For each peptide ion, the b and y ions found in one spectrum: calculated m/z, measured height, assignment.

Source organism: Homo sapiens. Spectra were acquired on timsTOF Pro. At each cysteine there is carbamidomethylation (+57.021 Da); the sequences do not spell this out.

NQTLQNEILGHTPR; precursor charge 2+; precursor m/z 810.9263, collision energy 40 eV
ion 344.1565: 73 (b3) / ion 373.2194: 52 (y3) / ion 510.2783: 61 (y4) / ion 567.2997: 78 (y5) / ion 585.2991: 36 (b5)
ion 680.3839: 100 (y6) / ion 699.3420: 97 (b6) / ion 793.4679: 39 (y7) / ion 922.5105: 51 (y8) / ion 1036.5535: 65 (y9)
ion 1054.5527: 22 (b9) / ion 1164.6119: 81 (y10) / ion 1277.6960: 46 (y11) / ion 1349.6808: 8 (b12) / ion 1378.7438: 58 (y12)

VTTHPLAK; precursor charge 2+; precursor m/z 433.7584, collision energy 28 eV
ion 218.1499: 55 (y2) / ion 331.2340: 48 (y3) / ion 428.2867: 60 (y4) / ion 439.2299: 44 (b4) / ion 536.2827: 29 (b5)
ion 565.3456: 66 (y5) / ion 649.3668: 27 (b6) / ion 666.3933: 35 (y6) / ion 720.4039: 24 (b7) / ion 767.4410: 100 (y7)

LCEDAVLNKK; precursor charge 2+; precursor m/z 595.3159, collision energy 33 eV
ion 274.1220: 52 (b2) / ion 389.2507: 41 (y3) / ion 403.1646: 47 (b3) / ion 502.3347: 57 (y4) / ion 589.2286: 31 (b5)
ion 601.4032: 36 (y5) / ion 688.2971: 32 (b6) / ion 787.4672: 100 (y7) / ion 916.5098: 48 (y8) / ion 1076.5405: 24 (y9)

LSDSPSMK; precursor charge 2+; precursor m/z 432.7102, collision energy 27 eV
ion 201.1234: 52 (b2) / ion 278.1533: 44 (y2) / ion 462.2381: 42 (y4) / ion 549.2701: 43 (y5) / ion 664.2971: 100 (y6)

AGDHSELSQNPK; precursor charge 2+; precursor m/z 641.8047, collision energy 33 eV
ion 381.1517: 64 (b4) / ion 468.1837: 56 (b5) / ion 597.2263: 36 (b6) / ion 686.3832: 47 (y6) / ion 710.3104: 53 (b7)
ion 797.3424: 60 (b8) / ion 815.4258: 100 (y7) / ion 902.4578: 41 (y8) / ion 925.4010: 62 (b9) / ion 1039.4440: 37 (b10)
ion 1039.5167: 17 (y9)

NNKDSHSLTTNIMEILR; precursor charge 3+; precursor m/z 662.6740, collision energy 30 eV
ion 331.1887: 52 (y5++) / ion 392.1726: 33 (b7++) / ion 448.7147: 40 (b8++) / ion 499.2385: 39 (b9++) / ion 530.3297: 33 (y4)
ion 559.2471: 24 (b5) / ion 602.3419: 41 (y10++) / ion 606.7838: 40 (b11++) / ion 661.3702: 100 (y5) / ion 663.3259: 53 (b12++)
ion 696.3060: 20 (b6) / ion 714.3874: 49 (y12++) / ion 774.4542: 21 (y6) / ion 815.4169: 36 (y14++) / ion 879.4644: 36 (y15++)
ion 888.4971: 74 (y7) / ion 989.5448: 42 (y8) / ion 1090.5925: 10 (y9) / ion 1098.5175: 46 (b10) / ion 1203.6765: 42 (y10)

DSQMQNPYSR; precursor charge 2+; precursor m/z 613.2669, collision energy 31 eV
ion 262.1510: 54 (y2) / ion 331.1248: 54 (b3) / ion 425.2143: 27 (y3) / ion 462.1653: 77 (b4) / ion 522.2671: 40 (y4)
ion 636.3100: 30 (y5) / ion 704.2668: 27 (b6) / ion 764.3686: 26 (y6) / ion 895.4091: 100 (y7)

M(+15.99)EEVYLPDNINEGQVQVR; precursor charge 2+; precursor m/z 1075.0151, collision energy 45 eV
ion 505.1963: 49 (b4) / ion 668.2596: 100 (b5) / ion 781.3437: 49 (b6) / ion 929.4799: 64 (y8) / ion 1368.6866: 9 (y12)

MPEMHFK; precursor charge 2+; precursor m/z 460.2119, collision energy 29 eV
ion 294.1812: 40 (y2) / ion 358.1431: 64 (b3) / ion 431.2401: 40 (y3) / ion 562.2806: 19 (y4) / ion 691.3232: 77 (y5)
ion 773.3109: 38 (b6) / ion 788.3760: 100 (y6)

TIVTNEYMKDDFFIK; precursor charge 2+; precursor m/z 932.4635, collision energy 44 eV
ion 215.1390: 61 (b2) / ion 314.2074: 100 (b3) / ion 407.2653: 39 (y3) / ion 415.2551: 52 (b4) / ion 554.3337: 43 (y4)
ion 658.3406: 58 (b6) / ion 669.3607: 53 (y5) / ion 784.3876: 22 (y6) / ion 821.4040: 40 (b7) / ion 912.4825: 34 (y7)
ion 1043.5231: 8 (y8) / ion 1195.5664: 36 (b10) / ion 1206.5863: 50 (y9) / ion 1310.5933: 44 (b11) / ion 1335.6289: 51 (y10)

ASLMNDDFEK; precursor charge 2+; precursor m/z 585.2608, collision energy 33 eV
ion 272.1605: 22 (b3) / ion 276.1554: 31 (y2) / ion 403.2010: 23 (b4) / ion 423.2238: 29 (y3) / ion 538.2507: 24 (y4)
ion 632.2708: 6 (b6) / ion 653.2777: 33 (y5) / ion 767.3206: 100 (y6) / ion 898.3611: 97 (y7) / ion 1011.4452: 19 (y8)
ion 1098.4772: 9 (y9)

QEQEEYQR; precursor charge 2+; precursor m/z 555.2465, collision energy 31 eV
ion 258.1085: 61 (b2) / ion 595.2834: 95 (y4) / ion 724.3260: 33 (y5) / ion 852.3846: 94 (y6) / ion 981.4272: 100 (y7)

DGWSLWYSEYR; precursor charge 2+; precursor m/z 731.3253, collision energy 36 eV
ion 338.1823: 48 (y2) / ion 359.1350: 53 (b3) / ion 446.1670: 53 (b4) / ion 467.2249: 93 (y3) / ion 554.2569: 67 (y4)
ion 559.2511: 55 (b5) / ion 717.3203: 35 (y5) / ion 745.3304: 50 (b6) / ion 903.3995: 72 (y6) / ion 1016.4836: 100 (y7)
ion 1103.5156: 88 (y8) / ion 1289.5950: 33 (y9)

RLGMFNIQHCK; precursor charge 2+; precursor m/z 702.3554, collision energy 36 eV
ion 307.1435: 45 (y2) / ion 444.2024: 54 (y3) / ion 572.2609: 27 (y4) / ion 605.3228: 10 (b5) / ion 719.3657: 100 (b6)
ion 799.3879: 36 (y6) / ion 832.4498: 58 (b7) / ion 960.5084: 33 (b8) / ion 1077.4968: 69 (y8) / ion 1097.5673: 23 (b9)
ion 1257.5979: 25 (b10)